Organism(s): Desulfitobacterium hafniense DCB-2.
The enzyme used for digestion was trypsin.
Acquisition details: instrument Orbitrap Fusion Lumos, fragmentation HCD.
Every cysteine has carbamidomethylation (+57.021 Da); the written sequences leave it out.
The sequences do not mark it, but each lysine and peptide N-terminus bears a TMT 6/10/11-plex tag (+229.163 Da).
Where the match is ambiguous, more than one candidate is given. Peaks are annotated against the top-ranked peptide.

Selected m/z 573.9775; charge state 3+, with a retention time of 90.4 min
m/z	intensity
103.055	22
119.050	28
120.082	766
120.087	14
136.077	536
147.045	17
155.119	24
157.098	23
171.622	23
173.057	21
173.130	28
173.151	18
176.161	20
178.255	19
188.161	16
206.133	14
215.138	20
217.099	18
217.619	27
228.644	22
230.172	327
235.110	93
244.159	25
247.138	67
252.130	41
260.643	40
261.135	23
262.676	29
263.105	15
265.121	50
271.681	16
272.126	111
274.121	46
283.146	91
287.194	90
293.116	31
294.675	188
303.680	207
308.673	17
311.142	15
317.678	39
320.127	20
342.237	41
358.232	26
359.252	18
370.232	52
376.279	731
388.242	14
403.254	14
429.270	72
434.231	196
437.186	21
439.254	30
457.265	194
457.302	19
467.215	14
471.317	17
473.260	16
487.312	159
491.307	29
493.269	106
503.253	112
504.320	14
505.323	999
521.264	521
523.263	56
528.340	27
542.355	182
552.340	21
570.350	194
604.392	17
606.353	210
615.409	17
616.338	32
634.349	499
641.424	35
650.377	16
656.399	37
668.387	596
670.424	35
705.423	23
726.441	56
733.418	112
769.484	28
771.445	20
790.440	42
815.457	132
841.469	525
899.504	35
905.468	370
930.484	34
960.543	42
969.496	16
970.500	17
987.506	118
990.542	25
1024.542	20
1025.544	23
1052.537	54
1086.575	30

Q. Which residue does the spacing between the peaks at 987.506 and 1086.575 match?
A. For a gap of 99.069, the match is valine (V), with residue mass 99.068.

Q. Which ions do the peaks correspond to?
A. immonium F = 120.082; immonium Y = 136.077; VG internal = 157.098; GD internal = 173.057; cleaved tag = 230.172; DF-CO internal = 235.110; y2-H2O++ = 244.159; DF internal = 263.105; YE-CO internal = 265.121; VGD internal = 272.126; FY-CO internal = 283.146; b1+ = 287.194; YE internal = 293.116; FY internal = 311.142; GDF internal = 320.127; y1-NH3+ = 359.252; b2-CH4SO+ = 370.232; y1+ = 376.279; b2+ = 434.231; b3-CH4SO+ = 457.265; y2-H2O+ = 487.312; a3+ = 493.269; b3-H2O+ = 503.253; y2+ = 505.323; b3+ = 521.264; b4-CH4SO+ = 570.350; a4+ = 606.353; b4-H2O+ = 616.338; b4+ = 634.349; y3-H2O+ = 650.377; y3+ = 668.387; a5+ = 705.423; b6-CH4SO+ = 726.441; b5+ = 733.418; b6+ = 790.440; y4+ = 815.457; b7-CH4SO+ = 841.469; b7+ = 905.468; y5+ = 930.484; y6-H2O+ = 969.496; y6-H2O+ M+1 = 970.500; y6+ = 987.506; a8+ = 1024.542; a8+ M+1 = 1025.544; b8+ = 1052.537; y7+ = 1086.575

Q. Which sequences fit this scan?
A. GM(ox)SIVGDFYEK
Match confidence: firm
Could also be: none in contention